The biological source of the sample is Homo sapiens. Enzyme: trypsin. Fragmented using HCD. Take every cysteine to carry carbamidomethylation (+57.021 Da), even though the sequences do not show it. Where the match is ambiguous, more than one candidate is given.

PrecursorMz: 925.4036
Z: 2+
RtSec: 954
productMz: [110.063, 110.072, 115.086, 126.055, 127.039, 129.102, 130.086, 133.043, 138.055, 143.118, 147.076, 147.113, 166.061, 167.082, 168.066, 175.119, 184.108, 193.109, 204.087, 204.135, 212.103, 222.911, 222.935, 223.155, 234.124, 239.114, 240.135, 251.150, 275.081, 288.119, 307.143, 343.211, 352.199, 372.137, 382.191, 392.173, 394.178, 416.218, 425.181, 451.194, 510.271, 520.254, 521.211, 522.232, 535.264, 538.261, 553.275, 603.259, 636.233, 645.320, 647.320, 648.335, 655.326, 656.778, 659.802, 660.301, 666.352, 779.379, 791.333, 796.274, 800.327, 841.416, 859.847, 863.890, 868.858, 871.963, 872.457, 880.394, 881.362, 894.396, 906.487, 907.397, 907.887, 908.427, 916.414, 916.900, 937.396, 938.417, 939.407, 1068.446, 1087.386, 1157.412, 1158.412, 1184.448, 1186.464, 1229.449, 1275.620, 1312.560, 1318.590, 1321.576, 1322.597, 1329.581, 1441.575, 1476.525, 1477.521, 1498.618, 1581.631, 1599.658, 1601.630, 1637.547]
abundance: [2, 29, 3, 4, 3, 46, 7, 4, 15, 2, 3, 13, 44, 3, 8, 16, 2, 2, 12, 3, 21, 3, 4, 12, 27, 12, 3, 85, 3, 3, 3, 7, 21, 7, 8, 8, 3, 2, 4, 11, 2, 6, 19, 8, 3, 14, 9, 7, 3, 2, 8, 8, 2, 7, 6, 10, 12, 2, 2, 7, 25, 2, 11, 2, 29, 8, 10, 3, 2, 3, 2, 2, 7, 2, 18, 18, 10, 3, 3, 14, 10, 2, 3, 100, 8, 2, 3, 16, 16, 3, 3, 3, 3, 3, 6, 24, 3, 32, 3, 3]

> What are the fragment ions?
y9 (1184.448), b2 (251.150), y13 (1599.658), immonium H (110.072), y14++ (868.858), y13++ (800.327), y12 (1498.618), b3 (352.199), y4 (521.211), parent-H2O++ (916.414), parent-NH3++ (916.900), y10 (1312.560), y1 (175.119), b5 (538.261), HT internal (239.114), a2 (223.155), b6 (666.352), y14-H2O++ (859.847), y8 (1087.386), y3 (392.173), b6-H2O (648.335), y6 (796.274), y10++ (656.778), b5-H2O (520.254), immonium C(cam) (133.043), HTGE internal (425.181), y13-H2O (1581.631), y11 (1441.575), TGE internal (288.119), y5 (636.233), b13-NH3 (1601.630), b11 (1329.581), y13-H2O++ (791.333), a5 (510.271)

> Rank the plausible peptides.
IHTGEKPYQCDECGR 99%

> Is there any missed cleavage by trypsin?
None.

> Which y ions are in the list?
y1, y3, y4, y5, y6, y8, y9, y10, y11, y12, y13 and y14.

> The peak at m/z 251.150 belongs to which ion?
Ion b2 is the peak at m/z 251.150: the first 2 residues (IH), charge 1+.

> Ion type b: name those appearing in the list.
b2, b3, b5, b6 and b11.